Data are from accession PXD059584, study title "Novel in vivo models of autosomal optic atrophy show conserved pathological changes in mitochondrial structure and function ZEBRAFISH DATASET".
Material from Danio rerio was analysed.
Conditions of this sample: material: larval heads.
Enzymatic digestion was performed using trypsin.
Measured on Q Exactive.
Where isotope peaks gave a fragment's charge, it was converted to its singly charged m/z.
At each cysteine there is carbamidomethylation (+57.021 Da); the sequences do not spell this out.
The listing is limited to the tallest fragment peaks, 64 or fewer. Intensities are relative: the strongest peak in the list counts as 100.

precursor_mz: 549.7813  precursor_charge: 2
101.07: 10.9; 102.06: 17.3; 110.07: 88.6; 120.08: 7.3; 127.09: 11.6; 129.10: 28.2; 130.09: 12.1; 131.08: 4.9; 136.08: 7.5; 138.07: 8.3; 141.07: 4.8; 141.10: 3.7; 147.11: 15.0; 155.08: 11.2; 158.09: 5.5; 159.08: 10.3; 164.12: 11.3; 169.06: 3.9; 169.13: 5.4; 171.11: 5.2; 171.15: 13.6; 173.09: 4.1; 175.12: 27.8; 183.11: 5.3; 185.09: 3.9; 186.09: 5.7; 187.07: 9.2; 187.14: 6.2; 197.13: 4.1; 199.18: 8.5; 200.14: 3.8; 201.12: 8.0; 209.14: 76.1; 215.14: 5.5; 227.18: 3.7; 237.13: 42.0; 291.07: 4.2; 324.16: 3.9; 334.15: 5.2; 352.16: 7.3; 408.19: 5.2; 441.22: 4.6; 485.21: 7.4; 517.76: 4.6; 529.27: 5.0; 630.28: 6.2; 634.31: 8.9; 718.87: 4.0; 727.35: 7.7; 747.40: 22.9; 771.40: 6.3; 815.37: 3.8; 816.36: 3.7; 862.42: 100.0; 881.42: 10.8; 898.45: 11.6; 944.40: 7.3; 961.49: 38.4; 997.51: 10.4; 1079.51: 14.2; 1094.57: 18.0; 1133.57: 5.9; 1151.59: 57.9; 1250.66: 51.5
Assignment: HVDLTEQTR
How sure: 0.99
Chemical formula: C45H75N15O17
Calculated monoisotopic mass: 1097.5465 Da
Matched intensity: 50%
Source protein: LSM14A mRNA processing body assembly factor a isoform X1 (lsm14aa, A0A8M9PUV2)
Location: 226-234
Protein's organism: Danio rerio
Residues whose order the peaks leave open: T5-T8
Marked peaks:
  101.07 Imm-Q
  102.06 Imm-E
  110.07 Imm-H
  158.09 y1-NH3
  175.12 y1
  187.14 internal LT-CO
  197.13 internal LT-H2O
  209.14 a2
  215.14 internal LT
  237.13 b2
  334.15 b3-H2O
  352.16 b3
  634.31 y5
  747.40 y6
  862.42 y7
  961.49 y8